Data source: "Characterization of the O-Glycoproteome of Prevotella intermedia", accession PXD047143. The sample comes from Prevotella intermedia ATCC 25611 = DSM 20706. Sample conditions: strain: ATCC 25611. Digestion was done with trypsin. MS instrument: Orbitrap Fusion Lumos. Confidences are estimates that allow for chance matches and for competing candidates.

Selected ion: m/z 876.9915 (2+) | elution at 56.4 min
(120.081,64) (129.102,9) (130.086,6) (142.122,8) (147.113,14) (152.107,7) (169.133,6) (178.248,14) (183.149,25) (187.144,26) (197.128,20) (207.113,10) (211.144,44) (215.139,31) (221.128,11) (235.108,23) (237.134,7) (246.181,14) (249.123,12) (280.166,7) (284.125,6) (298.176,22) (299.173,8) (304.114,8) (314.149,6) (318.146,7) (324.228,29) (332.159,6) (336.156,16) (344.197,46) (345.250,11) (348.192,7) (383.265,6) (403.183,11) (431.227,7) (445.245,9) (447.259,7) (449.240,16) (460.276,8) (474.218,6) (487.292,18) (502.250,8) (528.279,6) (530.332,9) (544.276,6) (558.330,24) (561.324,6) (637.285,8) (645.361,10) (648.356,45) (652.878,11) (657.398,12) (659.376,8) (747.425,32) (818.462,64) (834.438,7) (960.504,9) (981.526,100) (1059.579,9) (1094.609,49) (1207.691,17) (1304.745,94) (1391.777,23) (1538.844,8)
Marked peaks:
  147.11 y1
  246.18 y2
  345.25 y3
  460.28 y4
  561.32 y5
  648.36 y6
  747.43 y7
  818.46 y8
  981.53 y9
  1094.61 y10
  1207.69 y11
  1304.75 y12
  652.88 y12++
  1391.78 y13
  1538.84 y14
  215.14 b2
  449.24 b4
  659.38 b6
  129.10 y1-H2O
  130.09 y1-NH3
  197.13 b2-H2O
  344.20 b3-H2O
  431.23 b4-H2O
  528.28 b5-H2O
  187.14 a2
  183.15 int PL-CO
  207.11 int FS-CO
  211.14 int PL
  221.13 int TF-CO
  235.11 int FS
  249.12 int TF
  280.17 int SPL-H2O
  298.18 int SPL
  304.11 int STD
  314.15 int FSP-H2O
  318.15 int TFS-H2O
  324.23 int PLL
  332.16 int FSP
  336.16 int TFS
  348.19 int LYA
  403.18 int VSTD
  445.25 int FSPL
  447.26 int LYAV
  487.29 int PLLY
  558.33 int PLLYA
  657.40 int PLLYAV
  120.08 immonium F
Potential peptides: {"LTFSPLLYAVSTDVVK": 0.50, "ITFSPLLYAVSTDVVK": 0.50}
The sequence fits with Ile and with Leu.